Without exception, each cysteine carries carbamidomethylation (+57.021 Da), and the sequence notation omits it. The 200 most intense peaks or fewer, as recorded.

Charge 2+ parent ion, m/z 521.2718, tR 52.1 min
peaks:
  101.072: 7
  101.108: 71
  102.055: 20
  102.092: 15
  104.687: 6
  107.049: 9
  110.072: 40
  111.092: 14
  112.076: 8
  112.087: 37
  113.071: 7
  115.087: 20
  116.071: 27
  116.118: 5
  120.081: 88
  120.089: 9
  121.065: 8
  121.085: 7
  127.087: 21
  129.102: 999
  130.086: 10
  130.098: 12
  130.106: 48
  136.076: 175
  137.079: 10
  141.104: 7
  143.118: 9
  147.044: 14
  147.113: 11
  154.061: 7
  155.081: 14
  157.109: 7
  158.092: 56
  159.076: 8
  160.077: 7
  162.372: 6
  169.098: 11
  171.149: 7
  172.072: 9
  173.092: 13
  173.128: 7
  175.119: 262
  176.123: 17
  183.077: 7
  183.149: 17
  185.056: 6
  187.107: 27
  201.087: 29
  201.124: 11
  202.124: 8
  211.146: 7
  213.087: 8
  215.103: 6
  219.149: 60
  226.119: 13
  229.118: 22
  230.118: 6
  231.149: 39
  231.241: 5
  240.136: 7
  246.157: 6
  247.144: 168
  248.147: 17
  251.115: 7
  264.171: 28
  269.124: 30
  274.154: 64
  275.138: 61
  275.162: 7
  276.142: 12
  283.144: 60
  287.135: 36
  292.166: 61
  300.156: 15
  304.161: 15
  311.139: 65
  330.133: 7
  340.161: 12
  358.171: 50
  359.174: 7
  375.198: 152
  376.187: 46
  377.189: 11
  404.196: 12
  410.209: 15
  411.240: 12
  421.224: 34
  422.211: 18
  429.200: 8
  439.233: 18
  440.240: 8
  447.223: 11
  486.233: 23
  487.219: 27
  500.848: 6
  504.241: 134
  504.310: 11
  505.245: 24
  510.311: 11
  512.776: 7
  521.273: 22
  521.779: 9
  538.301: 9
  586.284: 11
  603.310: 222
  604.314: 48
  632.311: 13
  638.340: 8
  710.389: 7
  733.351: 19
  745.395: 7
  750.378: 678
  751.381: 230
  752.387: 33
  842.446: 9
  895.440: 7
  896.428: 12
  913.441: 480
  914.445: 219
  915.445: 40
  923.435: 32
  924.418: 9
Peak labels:
175.119,y1
304.161,y2
375.198,y3
504.241,y4
603.310,y5
750.378,y6
913.441,y7
292.166,b2
439.233,b3
538.301,b4
157.109,y1-H2O
158.092,y1-NH3
287.135,y2-NH3
358.171,y3-NH3
486.233,y4-H2O
487.219,y4-NH3
586.284,y5-NH3
733.351,y6-NH3
274.154,b2-H2O
275.138,b2-NH3
421.224,b3-H2O
422.211,b3-NH3
101.108,a1
264.171,a2
411.240,a3
510.311,a4
521.273,precursor++
173.092,int(EA-CO)
183.077,int(EA-H2O)
201.087,int(EA)
201.124,int(VE-CO)
219.149,int(FV-CO)
229.118,int(VE)
247.144,int(FV)
283.144,int(YF-CO)
300.156,int(VEA)
311.139,int(YF)
376.187,int(FVE)
410.209,int(YFV)
429.200,int(VEAE)
447.223,int(FVEA)
102.055,imm(E)
112.087,imm(R-NH3)
120.081,imm(F)
136.076,imm(Y)
121.085,imm(F) iso1
137.079,imm(Y) iso1
176.123,y1 iso1
248.147,int(FV) iso1
276.142,b2-NH3 iso1
359.174,y3-NH3 iso1
377.189,int(FVE) iso1
440.240,b3 iso1
505.245,y4 iso1
521.779,precursor++ iso1
604.314,y5 iso1
751.381,y6 iso1
752.387,y6 iso2
914.445,y7 iso1
915.445,y7 iso2
Rank 1: KYFVEAER
Conf.: secure
PTMs: none
Chemical formula: C48H72N12O14
Theoretical neutral mass: 1040.5291 Da
Share of listed intensity explained: 70%
Bonds covered: 7 of 7
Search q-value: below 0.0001
Organism: Bordetella bronchiseptica
Precursor neutral mass: 1040.529 Da

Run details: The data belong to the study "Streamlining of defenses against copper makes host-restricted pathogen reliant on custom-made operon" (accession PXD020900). This sample is of Bordetella bronchiseptica origin. The peptides result from digestion with trypsin. Instrument for these spectra: Q Exactive.